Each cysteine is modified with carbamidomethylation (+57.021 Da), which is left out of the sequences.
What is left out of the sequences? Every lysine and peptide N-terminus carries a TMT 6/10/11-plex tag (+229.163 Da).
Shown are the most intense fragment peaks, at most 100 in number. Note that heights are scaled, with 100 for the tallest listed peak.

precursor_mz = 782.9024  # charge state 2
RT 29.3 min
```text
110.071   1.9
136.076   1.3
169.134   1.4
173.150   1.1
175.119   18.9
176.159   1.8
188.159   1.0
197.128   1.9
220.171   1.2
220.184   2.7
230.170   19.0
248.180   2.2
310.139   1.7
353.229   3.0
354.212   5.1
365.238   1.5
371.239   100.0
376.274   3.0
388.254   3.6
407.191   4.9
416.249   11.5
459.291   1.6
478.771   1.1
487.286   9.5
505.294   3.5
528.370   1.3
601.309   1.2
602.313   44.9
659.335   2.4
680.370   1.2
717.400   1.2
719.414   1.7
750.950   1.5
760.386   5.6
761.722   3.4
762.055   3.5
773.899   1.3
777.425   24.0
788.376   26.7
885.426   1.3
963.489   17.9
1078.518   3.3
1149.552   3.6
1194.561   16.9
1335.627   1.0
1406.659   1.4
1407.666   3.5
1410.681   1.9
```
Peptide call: WAN(+0.98)GEPPPDPVR (0.99)
PTMs: deamidation on N3
Elemental formula: C68[13C]4H106N17[15N]O21
Monoisotopic mass: 1563.7884 Da
Precursor error: +1.1 ppm
Bond coverage: 8 of 11
Order not shown by the fragments: P7-D9, P10-V11
Assigned peaks: {"y1": 175.12, "y3": 371.24, "y6": 680.37, "y7": 777.43, "y9": 963.49, "y10": 1078.52, "y11": 1149.55, "b1": 416.25, "b2": 487.29, "b3": 602.31, "b4": 659.34, "b5": 788.38, "b6": 885.43, "b9": 1194.56, "y3-H2O": 353.23, "y3-NH3": 354.21, "a1": 388.25, "a2": 459.29, "a5": 760.39, "parent-H2O++": 773.90, "internal PV-CO": 169.13, "internal PV": 197.13, "internal PPD": 310.14, "internal PPPD": 407.19, "cleaved tag": 230.17}

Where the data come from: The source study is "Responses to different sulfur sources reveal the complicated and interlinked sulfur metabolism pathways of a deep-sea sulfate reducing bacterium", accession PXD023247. Material from Oceanidesulfovibrio marinus was analysed. Recorded for this sample: run type: fraction series; strain: CS1; material: cells. Peptides were produced with trypsin as the protease. Recorded with HCD fragmentation (instrument: Q Exactive Plus).